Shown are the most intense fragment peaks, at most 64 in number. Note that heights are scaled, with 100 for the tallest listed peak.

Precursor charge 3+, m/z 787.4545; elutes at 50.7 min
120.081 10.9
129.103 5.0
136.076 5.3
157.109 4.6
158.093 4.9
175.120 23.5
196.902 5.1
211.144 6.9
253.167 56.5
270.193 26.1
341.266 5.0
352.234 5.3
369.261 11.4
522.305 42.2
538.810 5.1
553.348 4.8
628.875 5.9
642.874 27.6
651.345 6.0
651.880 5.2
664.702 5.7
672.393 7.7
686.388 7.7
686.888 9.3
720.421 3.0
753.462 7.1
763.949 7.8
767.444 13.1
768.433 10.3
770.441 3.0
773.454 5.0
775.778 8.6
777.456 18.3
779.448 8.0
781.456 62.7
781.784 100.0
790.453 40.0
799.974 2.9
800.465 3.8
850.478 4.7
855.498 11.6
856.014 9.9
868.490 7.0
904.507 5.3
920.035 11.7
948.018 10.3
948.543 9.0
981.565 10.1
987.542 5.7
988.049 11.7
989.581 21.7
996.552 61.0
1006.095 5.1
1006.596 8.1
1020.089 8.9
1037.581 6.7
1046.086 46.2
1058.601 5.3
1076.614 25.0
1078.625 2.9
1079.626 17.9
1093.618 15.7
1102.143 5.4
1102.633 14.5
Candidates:
  LRVPSVESLFRSPIKESLFR [99%]
Modified residues: none
Theoretical neutral mass: 2359.3376 Da
Organism: Homo sapiens
Neutral mass: 2359.342 Da
Residues the ladder does not order: L1-R2, V6-E7, F10-R11, P13-I14, S17-L18
Interpreted peaks:
* 120.081 = imm F
* 157.109 = y1-H2O
* 158.093 = y1-NH3
* 175.120 = y1
* 211.144 = int PI
* 253.167 = b2-NH3
* 270.193 = b2
* 341.266 = a3
* 352.234 = b3-NH3
* 369.261 = b3
* 522.305 = y4
* 538.810 = y9^2
* 553.348 = b5
* 642.874 = b11^2
* 651.345 = y5
* 664.702 = y17^3
* 686.388 = b12^2
* 686.888 = b12^2 iso1
* 753.462 = a7
* 779.448 = y6
* 781.456 = b7
* 781.784 = prec-NH3^3
* 790.453 = y13^2
* 850.478 = b8-H2O
* 855.498 = b15^2
* 868.490 = b8
* 904.507 = y15^2
* 920.035 = b16^2
* 948.018 = y16^2
* 981.565 = b9
* 987.542 = y17-H2O^2
* 988.049 = y17-NH3^2
* 989.581 = y8
* 996.552 = y17^2
* 1020.089 = b18^2
* 1037.581 = y18-NH3^2
* 1046.086 = y18^2
* 1058.601 = y9-H2O
* 1076.614 = y9
* 1093.618 = b19^2

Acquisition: The sample originates from Homo sapiens. The fragments were produced by HCD.